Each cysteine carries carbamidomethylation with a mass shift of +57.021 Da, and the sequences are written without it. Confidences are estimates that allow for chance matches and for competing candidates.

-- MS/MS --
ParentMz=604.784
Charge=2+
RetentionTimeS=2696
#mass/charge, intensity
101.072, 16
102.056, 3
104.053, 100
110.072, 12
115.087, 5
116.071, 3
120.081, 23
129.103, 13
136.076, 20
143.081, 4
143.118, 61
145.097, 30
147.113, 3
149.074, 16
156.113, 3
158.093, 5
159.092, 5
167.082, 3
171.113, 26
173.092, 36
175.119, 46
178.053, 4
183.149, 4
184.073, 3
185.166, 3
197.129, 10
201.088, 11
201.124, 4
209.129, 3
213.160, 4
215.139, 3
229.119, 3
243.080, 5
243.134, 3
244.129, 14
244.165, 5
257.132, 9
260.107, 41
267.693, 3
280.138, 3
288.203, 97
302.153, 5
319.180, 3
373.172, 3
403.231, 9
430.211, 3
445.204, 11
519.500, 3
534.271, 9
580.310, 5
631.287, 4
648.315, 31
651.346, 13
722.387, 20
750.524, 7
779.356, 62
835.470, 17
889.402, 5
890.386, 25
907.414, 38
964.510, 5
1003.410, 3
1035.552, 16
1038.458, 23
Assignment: GLMQMNMDLR
Certainty: 99%
Could also be: -
PTMs: none; Monoisotopic mass: 1207.5512 Da; Cleavages seen: 8 of 9; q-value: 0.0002; Observed mass: 1207.553 Da; Order not fixed by the main ion series: G1-L2
Fragment ions:
ion	m/z
Imm-Q	101.07
Imm-M	104.05
a2	143.12
y1-NH3	158.09
b2	171.11
y1	175.12
internal DL-CO	201.12
internal DL	229.12
internal MQ	260.11
y2	288.20
b3	302.15
y3	403.23
b4	430.21
y7-H2O^2+	445.20
y4	534.27
y5-NH3	631.29
y5	648.32
y6	779.36
y7-H2O	889.40
y7-NH3	890.39
y7	907.41
y8	1038.46

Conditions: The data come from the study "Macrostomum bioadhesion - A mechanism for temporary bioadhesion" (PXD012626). Species of origin: Macrostomum lignano. Sample details: strain: DV1; material: tail tissue; extract: deglycosylated. Proteins were proteolysed with trypsin. Instrument: Q Exactive, HCD.